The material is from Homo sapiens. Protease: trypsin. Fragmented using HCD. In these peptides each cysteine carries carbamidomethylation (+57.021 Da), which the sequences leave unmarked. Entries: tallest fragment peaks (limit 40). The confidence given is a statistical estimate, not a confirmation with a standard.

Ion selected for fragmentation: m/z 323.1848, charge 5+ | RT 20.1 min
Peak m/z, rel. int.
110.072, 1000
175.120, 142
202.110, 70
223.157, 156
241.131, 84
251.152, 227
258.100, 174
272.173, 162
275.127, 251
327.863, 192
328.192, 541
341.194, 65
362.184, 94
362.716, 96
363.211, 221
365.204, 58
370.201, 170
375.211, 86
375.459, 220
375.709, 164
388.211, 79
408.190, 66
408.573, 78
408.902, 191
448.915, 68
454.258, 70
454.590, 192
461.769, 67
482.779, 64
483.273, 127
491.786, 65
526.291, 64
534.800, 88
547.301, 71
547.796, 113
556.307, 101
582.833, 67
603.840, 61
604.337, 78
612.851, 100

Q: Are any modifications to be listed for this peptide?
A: Yes, the peptide bears deamidation on Q10.

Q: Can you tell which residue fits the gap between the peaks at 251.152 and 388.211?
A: Taking the difference yields 137.059, in agreement with histidine (H), residue mass 137.059.

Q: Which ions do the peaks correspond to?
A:
110.07	Imm-H
175.12	y(1)
223.16	a(2)
251.15	b(2)
272.17	y(2)
275.13	int. HH
328.19	y(8)+++
363.21	y(6)++
370.20	b(3)-H2O
388.21	b(3)
408.90	y(10)+++
454.59	y(11)+++
482.78	y(8)-H2O++
483.27	y(8)-NH3++
491.79	y(8)++
547.30	y(9)-H2O++
547.80	y(9)-NH3++
556.31	y(9)++
603.84	y(10)-H2O++
604.34	y(10)-NH3++
612.85	y(10)++

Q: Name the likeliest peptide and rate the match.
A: IHHLETRPAQ[Deamidated]RPR
Probability: 0.99

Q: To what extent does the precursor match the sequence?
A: Error in ppm: +7.6 (calculated m/z 323.1823).